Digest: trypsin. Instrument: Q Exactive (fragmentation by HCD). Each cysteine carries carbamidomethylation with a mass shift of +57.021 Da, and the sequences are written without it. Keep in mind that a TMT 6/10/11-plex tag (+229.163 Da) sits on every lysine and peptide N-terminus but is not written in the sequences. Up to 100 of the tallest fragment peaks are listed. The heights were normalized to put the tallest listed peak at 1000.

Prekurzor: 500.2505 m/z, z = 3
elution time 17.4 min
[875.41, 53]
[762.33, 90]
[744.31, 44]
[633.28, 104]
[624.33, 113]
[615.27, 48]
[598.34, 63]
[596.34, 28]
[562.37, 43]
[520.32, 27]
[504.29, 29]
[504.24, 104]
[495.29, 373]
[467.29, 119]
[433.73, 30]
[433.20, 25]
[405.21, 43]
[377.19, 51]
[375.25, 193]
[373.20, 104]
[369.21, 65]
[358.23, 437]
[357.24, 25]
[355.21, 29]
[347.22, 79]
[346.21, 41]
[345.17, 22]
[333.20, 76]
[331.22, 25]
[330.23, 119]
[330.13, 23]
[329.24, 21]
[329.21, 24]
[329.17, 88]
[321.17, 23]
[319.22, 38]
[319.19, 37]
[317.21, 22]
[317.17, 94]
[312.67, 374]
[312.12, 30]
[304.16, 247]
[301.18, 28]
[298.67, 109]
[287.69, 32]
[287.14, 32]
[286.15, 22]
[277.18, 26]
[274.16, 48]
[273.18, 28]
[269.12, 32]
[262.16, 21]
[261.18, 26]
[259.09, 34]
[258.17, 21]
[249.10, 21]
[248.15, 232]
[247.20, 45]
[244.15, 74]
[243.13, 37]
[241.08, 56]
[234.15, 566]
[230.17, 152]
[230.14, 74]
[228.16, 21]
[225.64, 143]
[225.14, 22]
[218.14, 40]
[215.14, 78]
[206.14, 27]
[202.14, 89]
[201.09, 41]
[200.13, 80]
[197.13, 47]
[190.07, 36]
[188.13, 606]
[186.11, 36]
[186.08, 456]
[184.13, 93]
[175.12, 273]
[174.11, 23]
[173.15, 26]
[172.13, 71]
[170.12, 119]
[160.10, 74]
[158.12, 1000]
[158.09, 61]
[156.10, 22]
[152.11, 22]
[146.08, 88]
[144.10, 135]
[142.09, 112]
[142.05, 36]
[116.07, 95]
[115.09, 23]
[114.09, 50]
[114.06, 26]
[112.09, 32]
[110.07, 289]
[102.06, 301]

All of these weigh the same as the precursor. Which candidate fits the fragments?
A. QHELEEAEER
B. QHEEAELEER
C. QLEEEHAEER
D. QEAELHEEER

The answer is A. Matching the b and y ions to the spectrum gives 14 for A, 10 for B, 5 for C and 4 for D.

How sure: 0.99
Ions assigned:
175.12 → y1
304.16 → y2
433.20 → y3
504.24 → y4
633.28 → y5
762.33 → y6
875.41 → y7
358.23 → b1
495.29 → b2
248.15 → b2++
624.33 → b3
312.67 → b3++
369.21 → b4++
433.73 → b5++
158.09 → y1-NH3
286.15 → y2-H2O
287.14 → y2-NH3
615.27 → y5-H2O
744.31 → y6-H2O
330.23 → a1
467.29 → a2
596.34 → a3
312.12 → internal-EEA-H2O
330.13 → internal-EEA
102.06 → imm E
110.07 → imm H
112.09 → imm R-NH3
230.17 → whole tag